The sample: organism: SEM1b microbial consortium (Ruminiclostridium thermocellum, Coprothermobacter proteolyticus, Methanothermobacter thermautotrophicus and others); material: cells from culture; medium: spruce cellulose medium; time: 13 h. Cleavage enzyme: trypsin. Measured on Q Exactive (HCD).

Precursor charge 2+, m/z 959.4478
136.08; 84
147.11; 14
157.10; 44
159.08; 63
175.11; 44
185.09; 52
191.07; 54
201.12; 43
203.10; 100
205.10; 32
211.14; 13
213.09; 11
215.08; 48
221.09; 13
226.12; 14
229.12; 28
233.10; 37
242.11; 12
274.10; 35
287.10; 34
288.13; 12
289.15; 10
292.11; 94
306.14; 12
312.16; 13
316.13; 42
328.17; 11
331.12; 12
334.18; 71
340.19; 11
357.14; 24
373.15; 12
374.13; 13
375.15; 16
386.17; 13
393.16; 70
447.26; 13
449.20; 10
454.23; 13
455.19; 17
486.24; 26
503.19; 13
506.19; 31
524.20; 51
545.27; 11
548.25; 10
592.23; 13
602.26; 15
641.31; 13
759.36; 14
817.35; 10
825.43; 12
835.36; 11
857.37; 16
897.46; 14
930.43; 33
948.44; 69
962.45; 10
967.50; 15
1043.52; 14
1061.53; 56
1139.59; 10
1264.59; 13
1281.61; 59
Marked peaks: y2 = 191.07, y3 = 292.11, y4 = 393.16, y5 = 524.20, y8 = 857.37, b2 = 157.10, b5 = 386.17, b10 = 835.36, b11 = 948.44, b12 = 1061.53, b14 = 1281.61, y3-H2O = 274.10, y4-H2O = 375.15, y5-H2O = 506.19, b6-H2O = 455.19, b7-H2O = 602.26, b10-H2O = 817.35, b11-H2O = 930.43, b12-H2O = 1043.52, internal AS = 159.08, internal TT-CO = 175.11, internal TT-H2O = 185.09, internal TT = 203.10, internal MT-CO = 205.10, internal MT-H2O = 215.08, internal YG = 221.09, internal MT = 233.10, internal GGGD = 287.10, internal SFA-H2O = 288.13, internal SFA = 306.14, internal IYG = 334.18, internal GLIY = 447.26, immonium Y = 136.08
Putative peptide: VGGGDSFASGLIYGLMTTGD
Match probability: 99%
PTMs: none
Explained intensity: 73%
Bonds covered: 10 of 19
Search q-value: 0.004
Protein: PfkB domain protein (Cst_c08190, L7VMX6)
Organism: Thermoclostridium stercorarium
Neutral mass: 1916.881 Da